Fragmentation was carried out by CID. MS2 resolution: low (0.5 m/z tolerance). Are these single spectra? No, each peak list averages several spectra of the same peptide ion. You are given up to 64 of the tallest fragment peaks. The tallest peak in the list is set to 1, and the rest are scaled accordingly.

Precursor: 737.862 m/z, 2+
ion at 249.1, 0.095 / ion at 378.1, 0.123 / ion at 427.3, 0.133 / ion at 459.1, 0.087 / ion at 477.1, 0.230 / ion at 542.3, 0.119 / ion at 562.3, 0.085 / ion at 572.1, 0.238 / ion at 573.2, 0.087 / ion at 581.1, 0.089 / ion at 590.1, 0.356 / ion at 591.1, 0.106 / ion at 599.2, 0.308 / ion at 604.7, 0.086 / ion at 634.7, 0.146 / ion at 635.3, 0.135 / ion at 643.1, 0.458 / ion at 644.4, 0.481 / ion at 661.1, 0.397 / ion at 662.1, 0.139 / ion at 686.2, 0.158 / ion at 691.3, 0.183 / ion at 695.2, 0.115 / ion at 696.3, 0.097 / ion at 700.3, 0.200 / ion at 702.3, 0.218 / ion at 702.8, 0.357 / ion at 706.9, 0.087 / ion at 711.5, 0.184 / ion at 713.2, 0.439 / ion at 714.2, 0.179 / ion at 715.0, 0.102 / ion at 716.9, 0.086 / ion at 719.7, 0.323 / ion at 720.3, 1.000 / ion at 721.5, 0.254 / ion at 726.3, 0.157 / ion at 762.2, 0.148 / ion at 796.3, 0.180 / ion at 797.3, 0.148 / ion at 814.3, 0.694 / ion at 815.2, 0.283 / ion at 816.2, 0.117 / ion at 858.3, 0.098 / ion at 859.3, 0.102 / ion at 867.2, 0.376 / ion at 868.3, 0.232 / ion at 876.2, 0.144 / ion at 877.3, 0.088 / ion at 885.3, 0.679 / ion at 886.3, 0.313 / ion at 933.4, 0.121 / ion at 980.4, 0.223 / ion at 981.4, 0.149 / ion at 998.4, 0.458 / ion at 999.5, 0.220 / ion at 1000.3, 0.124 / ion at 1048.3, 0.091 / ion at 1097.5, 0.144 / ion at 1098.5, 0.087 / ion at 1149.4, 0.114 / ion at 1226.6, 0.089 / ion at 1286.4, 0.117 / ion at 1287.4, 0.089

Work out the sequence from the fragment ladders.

Charge 2+ and m/z 737.862 put the neutral mass of the precursor at 1473.709 Da.

y series read C-terminus first; origin at water plus a proton (19.018):
y? 542.3: +523.3 = a gap, left open
y? 599.2: +56.9 = G
y? 713.2: +114.0 = N
y? 814.3: +101.1 = T
y? 885.3: +71.0 = A
y? 998.4: +113.1 = L/I
y? 1097.5: +99.1 = V
y? 1226.6: +129.1 = E
Last y -> MH+ (whole peptide): 248.1 = a gap, perhaps F + T, or M(+15.99) + T

b fragments, read from the N-terminus, starting with one proton (1.007):
b2 249.1: +248.1 = a gap, perhaps F + T, or M(+15.99) + T
b3 378.1: +129.0 = E
b4 477.1: +99.0 = V
b5 590.1: +113.0 = L/I
b6 661.1: +71.0 = A
b7 762.2: +101.1 = T
b8 876.2: +114.0 = N
b9 933.4: +57.2 = G
b10 1048.3: +114.9 = D
b11 1149.4: +101.1 = T
b12 1286.4: +137.0 = H
Between the last b ion and the whole peptide (MH+ - H2O): 170.3 = a gap, perhaps A + V, or G + L/I

Putting the steps together: [248.1 Da]EVLATNGDTH[170.3 Da]. This is not a full sequence. Any L could be I.

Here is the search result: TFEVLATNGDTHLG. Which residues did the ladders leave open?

248.1: TF, 248.116 by calculation
170.3: LG, 170.106 by calculation
The peptide's calculated mass is 1473.710 Da.

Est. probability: 99%
Peak assignments: [(814.3, "y8"), (885.3, "y9"), (998.4, "y10"), (713.2, "y7"), (661.1, "b6"), (590.1, "b5"), (886.3, "y9 isotope"), (599.2, "y6"), (815.2, "y8 isotope"), (477.1, "b4"), (980.4, "y10-H2O"), (999.5, "y10 isotope"), (796.3, "y8-H2O"), (714.2, "y7 isotope"), (762.2, "b7"), (876.2, "b8"), (1097.5, "y11"), (662.1, "b6 isotope"), (378.1, "b3"), (933.4, "b9"), (542.3, "y5"), (1286.4, "b12"), (695.2, "y7-H2O"), (1149.4, "b11"), (591.1, "b5 isotope"), (859.3, "b8-NH3"), (858.3, "b8-H2O"), (249.1, "b2"), (1048.3, "b10"), (1287.4, "b12 isotope"), (1226.6, "y12"), (877.3, "b8 isotope"), (459.1, "b4-H2O"), (1098.5, "y11 isotope"), (562.3, "a5")]